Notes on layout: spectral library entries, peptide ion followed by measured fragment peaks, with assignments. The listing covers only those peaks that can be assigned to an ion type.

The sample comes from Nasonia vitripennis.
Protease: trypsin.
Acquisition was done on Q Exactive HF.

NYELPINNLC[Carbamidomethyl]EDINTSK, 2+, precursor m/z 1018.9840
(147.112,3.6) <y(1)>
(183.149,10.4) <int. LP-CO>
(211.143,4.2) <int. LP>
(234.144,4.5) <y(2)>
(243.134,1.5) <int. EL>
(250.118,28.0) <a(2)>
(261.087,13.3) <b(2)-NH3>
(278.113,79.2) <b(2)>
(293.112,3.6) <int. YE>
(325.185,5.1) <int. PIN>
(335.190,4.3) <y(3)>
(389.143,5.7) <b(3)-H2O>
(390.126,8.4) <b(3)-NH3>
(406.193,2.0) <int. YEL>
(407.155,95.9) <b(3)>
(439.225,2.1) <int. PINN>
(449.234,9.6) <y(4)>
(503.212,4.6) <b(4)-NH3>
(520.240,9.4) <b(4)>
(552.316,6.4) <int. PINNL>
(562.323,6.0) <y(5)>
(617.288,1.4) <b(5)>
(677.345,6.5) <y(6)>
(750.849,2.0) <y(13)-NH3²⁺>
(759.364,20.7) <y(13)²⁺>
(806.389,6.8) <y(7)>
(966.416,18.4) <y(8)>
(1079.500,9.1) <y(9)>
(1193.544,10.8) <y(10)>
(1290.570,3.6) <y(11)-NH3>
(1307.591,18.2) <y(11)>
(1499.706,4.6) <y(13)-H2O>
(1500.696,12.1) <y(13)-NH3>
(1517.725,100.0) <y(13)>
(1630.809,10.0) <y(14)>
(1759.834,4.7) <y(15)>
Probability correct: 0.99

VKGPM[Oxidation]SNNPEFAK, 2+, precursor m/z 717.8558
(129.102,100.0) <y(1)-H2O>
(147.113,13.9) <y(1)>
(218.150,13.9) <y(2)>
(228.172,10.3) <b(2)>
(365.217,15.1) <y(3)>
(591.320,11.7) <y(5)>
(906.438,10.4) <y(8)>
(1143.546,11.0) <y(11)-CH4SO>
(1207.532,16.3) <y(11)>
Probability correct: 0.99